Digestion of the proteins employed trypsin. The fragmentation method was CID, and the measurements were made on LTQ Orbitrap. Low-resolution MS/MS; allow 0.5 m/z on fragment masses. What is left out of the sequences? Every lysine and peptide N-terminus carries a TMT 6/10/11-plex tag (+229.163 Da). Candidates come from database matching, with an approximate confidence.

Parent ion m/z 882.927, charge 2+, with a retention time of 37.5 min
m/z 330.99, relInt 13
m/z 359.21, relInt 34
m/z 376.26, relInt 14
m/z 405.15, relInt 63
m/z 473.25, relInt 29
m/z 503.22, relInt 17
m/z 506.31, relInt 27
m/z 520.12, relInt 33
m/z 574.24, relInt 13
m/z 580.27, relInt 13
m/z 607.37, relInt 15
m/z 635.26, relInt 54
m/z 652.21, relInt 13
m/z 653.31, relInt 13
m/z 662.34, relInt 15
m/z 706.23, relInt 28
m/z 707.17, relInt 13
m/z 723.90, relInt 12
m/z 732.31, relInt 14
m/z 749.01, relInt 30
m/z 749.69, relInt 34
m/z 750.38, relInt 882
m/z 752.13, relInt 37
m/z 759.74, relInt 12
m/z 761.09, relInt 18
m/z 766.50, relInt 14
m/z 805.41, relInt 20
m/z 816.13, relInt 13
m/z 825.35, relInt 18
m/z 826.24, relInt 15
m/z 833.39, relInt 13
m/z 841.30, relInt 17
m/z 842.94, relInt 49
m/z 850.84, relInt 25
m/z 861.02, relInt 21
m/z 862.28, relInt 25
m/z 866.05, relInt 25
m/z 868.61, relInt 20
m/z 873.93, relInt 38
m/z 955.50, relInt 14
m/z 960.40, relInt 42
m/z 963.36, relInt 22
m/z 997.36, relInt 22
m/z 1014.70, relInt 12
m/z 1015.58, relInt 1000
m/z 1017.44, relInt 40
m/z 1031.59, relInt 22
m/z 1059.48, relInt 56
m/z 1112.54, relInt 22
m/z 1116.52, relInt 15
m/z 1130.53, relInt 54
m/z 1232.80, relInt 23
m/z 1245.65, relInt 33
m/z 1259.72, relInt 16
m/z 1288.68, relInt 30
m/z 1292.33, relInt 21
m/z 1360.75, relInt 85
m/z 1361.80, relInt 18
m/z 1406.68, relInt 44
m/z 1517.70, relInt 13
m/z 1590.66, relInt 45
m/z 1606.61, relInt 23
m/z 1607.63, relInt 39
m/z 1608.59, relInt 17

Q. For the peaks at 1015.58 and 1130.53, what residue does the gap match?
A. Peak-to-peak difference 114.95; matches aspartate (D), residue mass 115.03.

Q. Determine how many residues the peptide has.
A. The peptide has 13 residues.

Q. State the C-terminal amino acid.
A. Arginine, R.

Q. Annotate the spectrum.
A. 405.15 -> y3 +TER, 520.12 -> y4 +D, 706.23 -> y6 +GE, 1015.58 -> y9 +PLV, 1130.53 -> y10 +D, 1406.68 -> y12 +FE, 359.21 -> b1 +E, 506.31 -> b2 +F, 635.26 -> b3 +E, 750.38 -> b4 +D, 960.40 -> b6 +PL, 1059.48 -> b7 +V, 1245.65 -> b9 +GE, 1360.75 -> b10 +D, 1590.66 -> b12 +TE, 997.36 -> y9-H2O, 1112.54 -> y10-H2O, 1031.59 -> a7, 873.93 -> parent-H2O^2, 707.17 -> y6 isotope, 1361.80 -> b10 isotope

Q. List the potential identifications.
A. EFEDPLVGEDTER
P(correct): 99%

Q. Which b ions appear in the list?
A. b1, b2, b3, b4, b6, b7, b9, b10 and b12.

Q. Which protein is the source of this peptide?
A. Squalene synthase (FDFT1, P37268), residues 191 to 203.